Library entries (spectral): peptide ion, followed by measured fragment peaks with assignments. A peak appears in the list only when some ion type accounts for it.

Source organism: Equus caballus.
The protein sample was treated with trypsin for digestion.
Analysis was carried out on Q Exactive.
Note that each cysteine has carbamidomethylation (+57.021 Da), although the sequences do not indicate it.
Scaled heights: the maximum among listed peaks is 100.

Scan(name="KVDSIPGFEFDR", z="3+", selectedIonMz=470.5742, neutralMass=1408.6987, mzs=[155.0815, 158.0926, 175.1191, 200.1759, 201.1235, 211.1442, 228.1703, 273.1198, 290.1458, 326.1712, 343.1974, 412.2196, 430.2295, 437.2145, 515.3199, 525.3023, 543.3142, 548.2457, 566.2563, 713.3244, 770.3474, 867.3988], intensities=[35, 18, 100, 9, 9, 8, 8, 15, 17, 10, 9, 5, 8, 48, 17, 11, 16, 11, 34, 20, 56, 16], annotation=["PG internal", "y1-NH3+", "y1+", "a2+", "SI internal", "b2-NH3+", "b2+", "y2-NH3+", "y2+", "b3-NH3+", "b3+", "b4-H2O+", "b4+", "y3+", "a5+", "b5-H2O+", "b5+", "y4-H2O+", "y4+", "y5+", "y6+", "y7+"])
Estimated probability: 99%

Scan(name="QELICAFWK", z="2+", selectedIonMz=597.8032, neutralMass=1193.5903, mzs=[130.0865, 147.1130, 159.0918, 230.1130, 240.0978, 241.0820, 258.1086, 316.1660, 333.1924, 345.1594, 353.1819, 354.1651, 379.1439, 466.2669, 480.2612, 492.2278, 551.2999, 626.2983, 697.3342, 711.3293, 824.4103, 844.3999], intensities=[54, 58, 100, 28, 44, 15, 21, 17, 84, 19, 30, 17, 72, 21, 32, 12, 25, 14, 23, 58, 16, 14], annotation=["y1-NH3+", "y1+", "imm(W)", "a2+", "b2-H2O+", "b2-NH3+", "b2+", "y2-NH3+", "y2+", "ICA internal", "b3-H2O+", "b3-NH3+", "CAF internal", "b4-H2O+", "y3+", "ICAF internal", "y4+", "b5-H2O+", "b6-H2O+", "y5+", "y6+", "b7-H2O+"])
Estimated probability: 99%

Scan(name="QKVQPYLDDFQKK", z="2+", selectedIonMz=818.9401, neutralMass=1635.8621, mzs=[130.0866, 136.0758, 147.1130, 228.1342, 233.1285, 239.1504, 240.1344, 257.1608, 257.1976, 261.1230, 275.2083, 276.1343, 338.2186, 339.2027, 356.2293, 374.2075, 378.1294, 385.2566, 386.2387, 403.2663, 466.2773, 484.2881, 489.2340, 550.3351, 604.2610, 665.3625, 751.3276, 780.3881, 893.4739, 1056.5331, 1153.5906, 1263.6311, 1264.6224, 1380.7173], intensities=[11, 15, 14, 14, 12, 100, 82, 18, 7, 14, 20, 11, 20, 32, 58, 7, 6, 7, 7, 8, 21, 6, 14, 23, 19, 20, 6, 13, 10, 6, 63, 6, 17, 8], annotation=["y1-NH3+", "imm(Y)", "y1+", "VQ internal", "PY-CO internal", "b2-H2O+", "b2-NH3+", "b2+", "y2-H2O+", "PY internal", "y2+", "FQ internal", "b3-H2O+", "b3-NH3+", "b3+", "PYL internal", "DDF internal", "y3-H2O+", "y3-NH3+", "y3+", "b4-H2O+", "b4+", "PYLD internal", "y4+", "PYLDD internal", "y5+", "PYLDDF internal", "y6+", "y7+", "y8+", "y9+", "y10-H2O+", "y10-NH3+", "y11+"])
Estimated probability: 99%